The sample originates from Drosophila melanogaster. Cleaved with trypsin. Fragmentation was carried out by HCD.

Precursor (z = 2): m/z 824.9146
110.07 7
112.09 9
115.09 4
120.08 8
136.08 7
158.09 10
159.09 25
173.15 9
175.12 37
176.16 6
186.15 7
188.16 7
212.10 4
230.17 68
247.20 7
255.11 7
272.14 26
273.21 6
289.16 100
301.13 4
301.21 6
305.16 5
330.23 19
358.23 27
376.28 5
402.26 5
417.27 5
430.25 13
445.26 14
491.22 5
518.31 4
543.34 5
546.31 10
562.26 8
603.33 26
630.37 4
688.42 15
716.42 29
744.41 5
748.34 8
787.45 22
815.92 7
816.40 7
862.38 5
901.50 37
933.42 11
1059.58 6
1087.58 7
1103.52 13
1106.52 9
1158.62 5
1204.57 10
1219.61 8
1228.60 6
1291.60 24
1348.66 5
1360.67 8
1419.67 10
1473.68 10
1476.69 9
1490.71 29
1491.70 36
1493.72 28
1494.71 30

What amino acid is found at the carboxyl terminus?
R, arginine.

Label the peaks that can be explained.
175.12 y1, 289.16 y2, 491.22 y4, 562.26 y5, 748.34 y6, 862.38 y7, 933.42 y8, 1103.52 y10, 1204.57 y11, 1291.60 y12, 358.23 b1, 445.26 b2, 546.31 b3, 603.33 b4, 716.42 b5, 787.45 b6, 901.50 b7, 1087.58 b8, 1158.62 b9, 1360.67 b11, 158.09 y1-NH3, 272.14 y2-NH3, 330.23 a1, 417.27 a2, 518.31 a3, 688.42 a5, 1059.58 a8, 815.92 parent-H2O++, 816.40 parent-NH3++, 301.13 int(NW), 112.09 R-NH3 immonium, 159.09 W immonium, 230.17 whole tag

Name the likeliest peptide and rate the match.
(+229.16)-QSTGIANWASDNR (99%)

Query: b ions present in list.
b1, b2, b3, b4, b5, b6, b7, b8, b9 and b11.

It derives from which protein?
Oxysterol-binding protein (Orp8, A0A0B4JDG2), residues 143 to 155.